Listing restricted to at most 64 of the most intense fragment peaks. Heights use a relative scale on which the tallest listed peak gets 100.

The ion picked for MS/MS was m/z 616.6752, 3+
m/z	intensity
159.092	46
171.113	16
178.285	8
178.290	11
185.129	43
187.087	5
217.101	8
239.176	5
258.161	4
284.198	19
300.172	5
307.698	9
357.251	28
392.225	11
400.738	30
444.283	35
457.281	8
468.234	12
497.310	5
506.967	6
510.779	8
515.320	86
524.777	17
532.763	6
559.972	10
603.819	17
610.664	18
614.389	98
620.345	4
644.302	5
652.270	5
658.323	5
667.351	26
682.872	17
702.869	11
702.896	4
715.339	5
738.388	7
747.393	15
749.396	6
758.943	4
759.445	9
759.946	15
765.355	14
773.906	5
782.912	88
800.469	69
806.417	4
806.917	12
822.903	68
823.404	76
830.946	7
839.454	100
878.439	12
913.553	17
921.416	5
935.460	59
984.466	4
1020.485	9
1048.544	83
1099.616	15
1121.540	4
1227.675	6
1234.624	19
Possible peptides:
1. GLIAEHQGELWVASPLK - 0.99
Modified residues: none | Precursor error: +5.2 ppm | Source protein: Nitrite reductase (NADH) small subunit (nirD, P0A9I9) | Residues: 57-73 | Protein's organism: Escherichia coli | Neutral mass: 1847.004 Da
Fragment matches: {"immonium W": 159.092, "b(2)": 171.113, "IA internal": 185.129, "y(5)^2": 258.161, "b(3)": 284.198, "LW internal": 300.172, "y(6)^2": 307.698, "y(3)": 357.251, "y(7)-NH3^2": 392.225, "y(7)^2": 400.738, "y(4)": 444.283, "y(8)^2": 457.281, "b(9)^2": 468.234, "y(5)-H2O": 497.310, "y(5)": 515.320, "b(10)^2": 524.777, "y(15)^3": 559.972, "y(6)": 614.389, "b(12)^2": 667.351, "y(12)^2": 682.872, "b(13)^2": 702.869, "y(13)-H2O^2": 738.388, "y(13)^2": 747.393, "b(7)": 749.396, "y(14)-H2O^2": 773.906, "y(14)^2": 782.912, "y(7)": 800.469, "b(8)": 806.417, "y(15)-NH3^2": 830.946, "y(15)^2": 839.454, "y(8)": 913.553, "b(9)": 935.460, "b(10)": 1048.544, "y(10)": 1099.616, "y(11)": 1227.675, "b(11)": 1234.624}

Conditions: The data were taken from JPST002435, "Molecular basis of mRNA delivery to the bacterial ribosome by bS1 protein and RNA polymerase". Species sampled: Escherichia coli. Digest: trypsin. Measured on Orbitrap Fusion Lumos (HCD).